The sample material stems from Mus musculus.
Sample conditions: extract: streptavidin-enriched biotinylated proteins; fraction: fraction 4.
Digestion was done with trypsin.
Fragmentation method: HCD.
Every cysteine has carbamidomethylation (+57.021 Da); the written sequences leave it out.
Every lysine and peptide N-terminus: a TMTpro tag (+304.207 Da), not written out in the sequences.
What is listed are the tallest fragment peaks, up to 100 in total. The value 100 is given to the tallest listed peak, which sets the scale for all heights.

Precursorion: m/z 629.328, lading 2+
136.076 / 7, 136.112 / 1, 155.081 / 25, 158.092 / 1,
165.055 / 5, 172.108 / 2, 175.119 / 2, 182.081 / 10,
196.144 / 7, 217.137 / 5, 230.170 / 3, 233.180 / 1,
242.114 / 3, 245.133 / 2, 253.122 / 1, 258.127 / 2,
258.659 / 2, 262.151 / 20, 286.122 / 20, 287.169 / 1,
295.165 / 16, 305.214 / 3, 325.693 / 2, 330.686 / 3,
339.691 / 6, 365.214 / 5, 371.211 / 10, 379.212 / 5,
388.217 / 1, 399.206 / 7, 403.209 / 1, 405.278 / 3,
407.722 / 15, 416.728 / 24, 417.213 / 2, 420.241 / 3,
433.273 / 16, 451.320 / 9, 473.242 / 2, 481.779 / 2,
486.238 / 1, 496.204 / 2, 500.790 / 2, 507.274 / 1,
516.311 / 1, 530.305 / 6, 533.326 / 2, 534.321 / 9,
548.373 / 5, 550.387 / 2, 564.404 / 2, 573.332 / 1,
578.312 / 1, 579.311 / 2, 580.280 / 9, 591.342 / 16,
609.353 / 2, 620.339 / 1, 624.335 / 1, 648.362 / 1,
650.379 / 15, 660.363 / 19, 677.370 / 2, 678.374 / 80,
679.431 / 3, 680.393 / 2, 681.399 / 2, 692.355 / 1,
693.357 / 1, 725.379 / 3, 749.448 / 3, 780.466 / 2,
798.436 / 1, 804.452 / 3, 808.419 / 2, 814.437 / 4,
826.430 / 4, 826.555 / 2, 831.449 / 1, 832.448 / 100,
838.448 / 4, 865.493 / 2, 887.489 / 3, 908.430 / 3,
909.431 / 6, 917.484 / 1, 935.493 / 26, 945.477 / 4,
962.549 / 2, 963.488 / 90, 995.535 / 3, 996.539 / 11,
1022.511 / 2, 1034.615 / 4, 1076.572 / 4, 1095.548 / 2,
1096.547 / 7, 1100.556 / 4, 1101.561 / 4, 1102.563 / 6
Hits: {"QTGSPGMIY": "near certain, 99%"}
Chemical formula: C49[13C]7H89N11[15N]2O17S
Calculated mass: 1256.6396 Da
Intensity explained: 65%
Bonds covered: 7 of 8
Organism: Mus musculus
Observed mass: 1256.641 Da
Residues whose order the peaks leave open: P5-G6
Ion assignments: Imm-Y = 136.076 | int. PG = 155.081 | y1 = 182.081 | int. MI-28 = 217.137 | int. GSP = 242.114 | int. MI = 245.133 | int. PGM = 286.122 | y2 = 295.165 | cleaved tag = 305.214 | int. PGMI = 399.206 | a1 = 405.278 | b1 = 433.273 | b2-18 = 516.311 | b2 = 534.321 | b3-18 = 573.332 | y5 = 580.280 | b3 = 591.342 | a4 = 650.379 | b4-18 = 660.363 | b4 = 678.374 | a6 = 804.452 | b6-18 = 814.437 | b6 = 832.448 | a7 = 935.493 | b7-18 = 945.477 | b7 = 963.488 | b8 = 1076.572